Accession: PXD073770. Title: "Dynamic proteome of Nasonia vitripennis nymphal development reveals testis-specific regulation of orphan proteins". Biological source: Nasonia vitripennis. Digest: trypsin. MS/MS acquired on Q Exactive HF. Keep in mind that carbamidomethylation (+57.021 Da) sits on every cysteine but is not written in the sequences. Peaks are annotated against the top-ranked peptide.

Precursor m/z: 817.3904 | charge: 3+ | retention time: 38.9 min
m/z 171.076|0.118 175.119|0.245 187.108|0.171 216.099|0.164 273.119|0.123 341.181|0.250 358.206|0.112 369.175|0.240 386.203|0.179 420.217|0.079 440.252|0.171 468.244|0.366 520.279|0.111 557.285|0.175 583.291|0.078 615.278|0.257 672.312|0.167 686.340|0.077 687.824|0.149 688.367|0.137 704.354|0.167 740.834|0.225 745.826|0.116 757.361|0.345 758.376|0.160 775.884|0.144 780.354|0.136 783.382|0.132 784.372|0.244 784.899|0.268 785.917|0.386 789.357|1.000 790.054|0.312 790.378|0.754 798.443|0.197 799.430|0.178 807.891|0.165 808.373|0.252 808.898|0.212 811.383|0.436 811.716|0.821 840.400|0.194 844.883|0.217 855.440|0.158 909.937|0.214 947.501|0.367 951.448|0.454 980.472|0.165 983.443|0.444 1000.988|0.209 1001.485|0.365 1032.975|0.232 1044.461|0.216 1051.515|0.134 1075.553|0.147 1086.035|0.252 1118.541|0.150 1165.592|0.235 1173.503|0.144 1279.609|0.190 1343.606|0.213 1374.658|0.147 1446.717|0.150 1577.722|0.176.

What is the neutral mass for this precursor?
The value is 2449.149 Da, the product of (m/z − 1.00728) and 3.

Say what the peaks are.
175.119: y1 | 420.217: y4 | 557.285: y5 | 783.382: y7 | 840.400: y8 | 1044.461: y10 | 1173.503: y11 | 1343.606: y13 | 672.312: y13^2 | 740.834: y14^2 | 1577.722: y15 | 789.357: y15^2 | 909.937: y17^2 | 983.443: y18^2 | 1032.975: y19^2 | 216.099: b2 | 273.119: b3 | 386.203: b4 | 1279.609: y13-64 | 757.361: y15-64^2 | 780.354: y15-18^2 | 844.883: y16-17^2 | 951.448: y18-64^2 | 1000.988: y19-64^2 | 369.175: b4-17 | 468.244: b5-17 | 615.278: b6-17 | 855.440: b8-18 | 1446.717: b14-17 | 811.383: precursor-18^3 | 811.716: precursor-17^3 | 1001.485: y19-64^2 M+1

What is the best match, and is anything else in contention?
{"QSGLVM[Oxidation]LQPHGLEGM[Oxidation]GPEHSSAR": 0.99}

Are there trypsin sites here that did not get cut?
Zero missed sites.